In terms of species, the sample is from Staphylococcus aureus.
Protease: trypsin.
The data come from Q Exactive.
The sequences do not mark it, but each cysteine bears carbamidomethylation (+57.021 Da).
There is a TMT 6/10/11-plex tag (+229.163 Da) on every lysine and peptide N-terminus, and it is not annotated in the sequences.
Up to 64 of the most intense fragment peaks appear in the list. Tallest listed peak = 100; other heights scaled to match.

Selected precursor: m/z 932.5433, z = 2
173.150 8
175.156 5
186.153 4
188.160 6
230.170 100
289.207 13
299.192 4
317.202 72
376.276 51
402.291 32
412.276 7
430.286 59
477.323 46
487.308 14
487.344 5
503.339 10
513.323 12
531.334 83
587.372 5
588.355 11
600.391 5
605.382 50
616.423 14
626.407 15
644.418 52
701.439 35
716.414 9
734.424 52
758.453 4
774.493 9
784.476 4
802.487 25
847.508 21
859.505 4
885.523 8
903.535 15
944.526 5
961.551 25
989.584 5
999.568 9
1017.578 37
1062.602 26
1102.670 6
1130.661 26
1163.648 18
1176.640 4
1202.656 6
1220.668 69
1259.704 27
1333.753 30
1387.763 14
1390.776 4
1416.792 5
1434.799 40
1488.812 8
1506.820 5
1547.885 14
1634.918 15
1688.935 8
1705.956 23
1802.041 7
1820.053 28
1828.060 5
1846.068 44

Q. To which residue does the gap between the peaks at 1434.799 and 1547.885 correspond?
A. Gap of 113.086 observed, consistent with residue mass 113.084 for leucine or isoleucine (L/I).

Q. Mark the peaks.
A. [(230.170, "cleaved tag"), (531.334, "b3"), (317.202, "b1"), (1220.668, "y9"), (430.286, "b2"), (644.418, "b4"), (734.424, "y4"), (376.276, "y1"), (605.382, "y3"), (477.323, "y2"), (1434.799, "y11"), (1017.578, "b8"), (701.439, "b5"), (402.291, "a2"), (1333.753, "y10"), (1259.704, "b10"), (1130.661, "b9"), (1062.602, "y7"), (802.487, "b6"), (961.551, "y6"), (847.508, "y5"), (1163.648, "y8"), (903.535, "b7"), (626.407, "b4-18"), (1387.763, "b11"), (1547.885, "y12"), (616.423, "a4"), (289.207, "a1"), (513.323, "b3-18"), (588.355, "y3-17"), (503.339, "a3"), (774.493, "a6"), (999.568, "b8-18"), (716.414, "y4-18"), (885.523, "b7-18"), (1488.812, "b12"), (412.276, "b2-18"), (1202.656, "y9-18"), (1102.670, "a9"), (944.526, "y6-17"), (587.372, "y3-18"), (1416.792, "y11-18"), (989.584, "a8"), (784.476, "b6-18")]

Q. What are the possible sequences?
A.
- SITLGTTNIEQTK [0.99]

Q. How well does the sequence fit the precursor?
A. Compared with the calculated m/z (932.5432), the error amounts to +0.1 ppm.

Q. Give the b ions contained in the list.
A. b1, b2, b3, b4, b5, b6, b7, b8, b9, b10, b11 and b12.

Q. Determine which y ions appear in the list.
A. y1, y2, y3, y4, y5, y6, y7, y8, y9, y10, y11 and y12.